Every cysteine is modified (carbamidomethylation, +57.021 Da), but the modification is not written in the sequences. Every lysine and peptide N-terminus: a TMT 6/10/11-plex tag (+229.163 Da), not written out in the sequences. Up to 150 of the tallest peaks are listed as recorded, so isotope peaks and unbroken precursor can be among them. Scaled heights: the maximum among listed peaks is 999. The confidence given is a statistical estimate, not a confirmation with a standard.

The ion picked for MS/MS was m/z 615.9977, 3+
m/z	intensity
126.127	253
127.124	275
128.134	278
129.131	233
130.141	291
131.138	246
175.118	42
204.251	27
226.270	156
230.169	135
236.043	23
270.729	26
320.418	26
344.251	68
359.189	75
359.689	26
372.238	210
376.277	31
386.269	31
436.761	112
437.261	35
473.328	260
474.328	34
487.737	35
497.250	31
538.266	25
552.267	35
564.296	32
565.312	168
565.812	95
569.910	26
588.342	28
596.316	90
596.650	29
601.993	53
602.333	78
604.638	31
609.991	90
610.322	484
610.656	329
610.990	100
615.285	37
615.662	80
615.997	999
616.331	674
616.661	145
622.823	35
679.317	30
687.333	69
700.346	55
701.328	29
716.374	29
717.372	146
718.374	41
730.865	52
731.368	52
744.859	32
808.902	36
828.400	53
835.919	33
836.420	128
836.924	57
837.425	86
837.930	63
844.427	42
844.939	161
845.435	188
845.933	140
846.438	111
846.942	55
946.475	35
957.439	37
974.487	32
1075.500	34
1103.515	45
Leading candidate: RSEDQEEGGRPK, very strong
Modified residues: only the fixed ones | Elemental formula: C70[13C]8H130N22[15N]2O27 | Precursor error: -1.8 ppm | Explained intensity: 79% | Backbone bonds with an ion: 8 of 11 | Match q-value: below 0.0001 | Protein match: E3 ubiquitin-protein ligase ZNF598 (ZNF598, Q86UK7) | Protein positions: 363-374 | Measured neutral mass: 1844.971 Da
Peak labels:
  126.127 reporter
  127.124 reporter
  128.134 reporter
  129.131 reporter
  130.141 reporter
  131.138 reporter
  230.169 whole tag
  359.189 b4^2
  359.689 b4^2 iso1
  372.238 y5^2
  376.277 y1
  386.269 b1
  436.761 y6^2
  437.261 y6^2 iso1
  473.328 y2
  474.328 y2 iso1
  487.737 b6^2
  552.267 b7^2
  565.312 y8^2
  565.812 y8^2 iso1
  602.333 b3
  609.991 precursor-18^3
  610.322 precursor-17^3
  610.656 precursor-17^3 iso1
  610.990 precursor-17^3 iso2
  615.997 precursor^3
  616.331 precursor^3 iso1
  616.661 precursor^3 iso2
  622.823 y9^2
  687.333 b10^2
  700.346 b4-17
  717.372 b4
  718.374 b4 iso1
  730.865 y11^2
  731.368 y11^2 iso1
  828.400 b5-17
  845.435 b5
  846.438 b5 iso1
  946.475 a6
  957.439 b6-17
  974.487 b6
  1103.515 b7

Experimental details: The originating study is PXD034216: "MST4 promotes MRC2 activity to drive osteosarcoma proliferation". Species of origin: Homo sapiens. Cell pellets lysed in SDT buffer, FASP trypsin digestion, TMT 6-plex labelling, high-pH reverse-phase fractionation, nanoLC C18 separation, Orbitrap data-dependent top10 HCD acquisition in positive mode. Sample conditions: strain: SaOS-2; material: osteosarcoma cells; tmt mix: MST4 overexpression and empty vector control, three replicates each. The proteins were cleaved with trypsin. The fragmentation method was HCD, and the measurements were made on Orbitrap Fusion.